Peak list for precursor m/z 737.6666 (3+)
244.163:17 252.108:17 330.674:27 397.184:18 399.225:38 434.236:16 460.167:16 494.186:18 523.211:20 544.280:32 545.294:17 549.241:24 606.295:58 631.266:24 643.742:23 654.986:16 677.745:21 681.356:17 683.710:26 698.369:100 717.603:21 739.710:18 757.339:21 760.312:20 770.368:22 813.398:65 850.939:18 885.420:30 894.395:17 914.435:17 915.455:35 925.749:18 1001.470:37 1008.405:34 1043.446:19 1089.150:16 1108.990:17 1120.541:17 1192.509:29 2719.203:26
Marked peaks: 244.163: y2, 698.369: y6, 813.398: y7, 914.435: y8, 1001.470: y9, 681.356: y6-17, 894.395: y15-18(2+), 544.280: b4-18, 770.368: b6-18, 885.420: b7-18, 523.211: b8-18(2+), 1192.509: b9-18
Suggested sequence: EIYRPEDC(+57.02)FSTDPELDPK, fairly confident, 90%
Elemental formula: C96H143N23O35S
Mass error: -2.6 ppm
Bond coverage: 5 of 17
Taxon: Mus musculus
Measured neutral mass: 2209.978 Da

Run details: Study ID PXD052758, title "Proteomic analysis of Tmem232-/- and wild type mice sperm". The sample analysed here came from Mus musculus. Experimental condition: material: sperm from caudal epididymis; time: 8 weeks old; multiplexed genotypes: Tmem232 knockout and wild type. Digestion was done with trypsin. Recorded on timsTOF Pro. Peaks come from MaxQuant's processed lists, in which most multiply charged fragments are given as 1+.